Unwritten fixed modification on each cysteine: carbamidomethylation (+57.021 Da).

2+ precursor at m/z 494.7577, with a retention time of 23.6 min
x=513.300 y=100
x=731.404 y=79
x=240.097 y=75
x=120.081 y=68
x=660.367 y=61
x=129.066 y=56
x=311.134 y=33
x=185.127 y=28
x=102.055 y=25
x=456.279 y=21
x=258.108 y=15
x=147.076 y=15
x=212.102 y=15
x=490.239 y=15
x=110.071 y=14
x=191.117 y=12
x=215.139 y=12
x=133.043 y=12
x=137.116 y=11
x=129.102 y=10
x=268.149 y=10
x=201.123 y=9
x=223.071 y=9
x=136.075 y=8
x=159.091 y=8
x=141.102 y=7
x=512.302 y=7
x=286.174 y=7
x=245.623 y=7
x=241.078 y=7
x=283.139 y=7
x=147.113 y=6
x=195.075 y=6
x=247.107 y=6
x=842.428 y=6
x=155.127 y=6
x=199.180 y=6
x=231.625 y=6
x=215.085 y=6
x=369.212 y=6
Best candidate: EQAFGGLTR(+10)
Assignment confidence: 99%
Could also be: none in contention
Bond coverage: 6 of 8 | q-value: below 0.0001
Labelled peaks: 102.055 is a1; 120.081 is F immonium; 185.127 is y1; 215.139 is internal-LT; 240.097 is b2-H2O; 241.078 is b2-NH3; 258.108 is b2; 286.174 is y2; 311.134 is b3-H2O; 456.279 is y4; 513.300 is y5; 660.367 is y6; 731.404 is y7; 842.428 is y8-NH3

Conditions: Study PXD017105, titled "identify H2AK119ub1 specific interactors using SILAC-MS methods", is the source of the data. The sample was taken from Homo sapiens. Sample conditions: strain: HEK293T; material: nuclear extract pull-down; extract: mononucleosome pull-down, in-gel digest; bait: H2AK119ub1 mononucleosome and unmodified H2A mononucleosome mixed. The peptides result from digestion with trypsin. Data were collected with HCD fragmentation on Q Exactive.